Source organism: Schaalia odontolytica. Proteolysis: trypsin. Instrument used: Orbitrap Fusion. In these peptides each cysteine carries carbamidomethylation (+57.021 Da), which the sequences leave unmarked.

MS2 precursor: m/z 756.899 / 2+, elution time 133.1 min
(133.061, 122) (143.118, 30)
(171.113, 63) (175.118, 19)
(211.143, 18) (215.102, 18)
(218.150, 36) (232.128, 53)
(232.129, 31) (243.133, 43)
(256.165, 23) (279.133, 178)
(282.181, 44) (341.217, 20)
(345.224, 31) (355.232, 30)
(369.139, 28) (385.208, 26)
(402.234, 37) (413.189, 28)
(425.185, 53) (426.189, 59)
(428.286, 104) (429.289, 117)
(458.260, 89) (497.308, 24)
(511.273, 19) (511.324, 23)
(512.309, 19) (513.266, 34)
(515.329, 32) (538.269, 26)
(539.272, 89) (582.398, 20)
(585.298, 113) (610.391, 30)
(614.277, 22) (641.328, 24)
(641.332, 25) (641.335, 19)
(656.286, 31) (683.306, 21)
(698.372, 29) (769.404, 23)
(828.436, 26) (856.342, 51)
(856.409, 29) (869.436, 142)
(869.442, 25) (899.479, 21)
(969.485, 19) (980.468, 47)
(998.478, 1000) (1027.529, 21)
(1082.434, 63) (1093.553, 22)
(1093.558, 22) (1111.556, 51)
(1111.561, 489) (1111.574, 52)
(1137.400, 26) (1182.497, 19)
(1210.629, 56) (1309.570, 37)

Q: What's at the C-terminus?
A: It is asparagine (N).

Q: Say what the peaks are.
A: 133.061: y1 +N, 232.129: y2 +V, 402.234: y4 +VA, 256.165: b3 +AAL, 385.208: b4 +E, 513.266: b5 +Q, 641.328: b7 +GA, 869.436: b9 +DI, 998.478: b10 +E, 1111.561: b11 +I, 1210.629: b12 +V, 215.102: y2-NH3, 980.468: b10-H2O, 1093.553: b11-H2O, 143.118: internal VA-CO, 171.113: internal VA, 243.133: internal LE

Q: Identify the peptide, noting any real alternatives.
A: AALEQGADIEIVAVN
Estimated probability: 0.99
Close rivals: none close

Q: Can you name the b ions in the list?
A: b3, b4, b5, b7, b9, b10, b11 and b12.

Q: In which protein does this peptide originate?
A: Glyceraldehyde-3-phosphate dehydrogenase (APY09_07955, A0A0V8RR28), residues 20 to 34 (not unique: other genes encoding it, 1).

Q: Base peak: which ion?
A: Peak at m/z 998.478, assigned b10: the first 10 residues (AALEQGADIE), charge 1+.